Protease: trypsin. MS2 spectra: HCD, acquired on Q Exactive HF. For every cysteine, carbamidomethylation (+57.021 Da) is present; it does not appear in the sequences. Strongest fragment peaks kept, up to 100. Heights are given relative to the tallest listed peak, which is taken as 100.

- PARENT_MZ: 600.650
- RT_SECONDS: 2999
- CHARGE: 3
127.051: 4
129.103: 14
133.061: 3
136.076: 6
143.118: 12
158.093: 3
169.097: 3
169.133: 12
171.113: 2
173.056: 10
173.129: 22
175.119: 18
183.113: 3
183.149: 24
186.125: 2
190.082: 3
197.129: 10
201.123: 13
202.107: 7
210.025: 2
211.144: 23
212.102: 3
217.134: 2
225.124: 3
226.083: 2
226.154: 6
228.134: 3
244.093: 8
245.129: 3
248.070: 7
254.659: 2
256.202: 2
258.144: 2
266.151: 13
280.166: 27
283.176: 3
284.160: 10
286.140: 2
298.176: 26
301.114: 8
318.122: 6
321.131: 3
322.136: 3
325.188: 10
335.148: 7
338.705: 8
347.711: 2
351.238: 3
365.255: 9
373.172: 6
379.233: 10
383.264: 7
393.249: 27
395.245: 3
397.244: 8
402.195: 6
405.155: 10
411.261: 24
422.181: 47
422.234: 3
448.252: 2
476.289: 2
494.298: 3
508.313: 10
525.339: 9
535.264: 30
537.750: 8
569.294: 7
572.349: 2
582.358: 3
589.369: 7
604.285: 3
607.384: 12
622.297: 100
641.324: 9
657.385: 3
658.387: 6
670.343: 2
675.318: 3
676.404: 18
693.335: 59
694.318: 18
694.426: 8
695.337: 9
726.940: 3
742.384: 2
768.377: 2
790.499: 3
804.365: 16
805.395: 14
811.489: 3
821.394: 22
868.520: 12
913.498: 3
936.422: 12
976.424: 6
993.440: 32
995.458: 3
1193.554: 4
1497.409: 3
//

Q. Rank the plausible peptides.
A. PLSLPVSLGDQASISCR (confident, 99%)

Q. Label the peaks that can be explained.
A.
  175.12 y1
  335.15 y2
  422.18 y3
  535.26 y4
  622.30 y5
  693.34 y6
  821.39 y7
  936.42 y8
  993.44 y9
  1193.55 y11
  695.34 y13^2+
  211.14 b2
  298.18 b3
  411.26 b4
  508.31 b5
  607.38 b6
  158.09 y1-NH3
  318.12 y2-NH3
  405.16 y3-NH3
  604.29 y5-H2O
  675.32 y6-H2O
  804.37 y7-NH3
  402.20 y7-H2O^2+
  976.42 y9-NH3
  280.17 b3-H2O
  393.25 b4-H2O
  589.37 b6-H2O
  676.40 b7-H2O
  183.15 a2
  383.26 a4
  143.12 internal-LG-CO
  169.13 internal-PV-CO
  171.11 internal-LG
  173.06 internal-GD
  173.13 internal-LS-CO
  183.11 internal-LS-H2O
  197.13 internal-PV
  201.12 internal-LS
  244.09 internal-DQ
  248.07 internal-SC
  258.14 internal-SLG
  266.15 internal-PVS-H2O
  284.16 internal-PVS
  286.14 internal-LGD
  301.11 internal-GDQ
  373.17 internal-SLGD
  397.24 internal-SLPV
  569.29 internal-PVSLGD

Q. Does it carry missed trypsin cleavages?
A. None were missed.

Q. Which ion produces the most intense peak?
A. The ion y5 accounts for m/z 622.297: the last 5 residues (SISCR), charge 1+.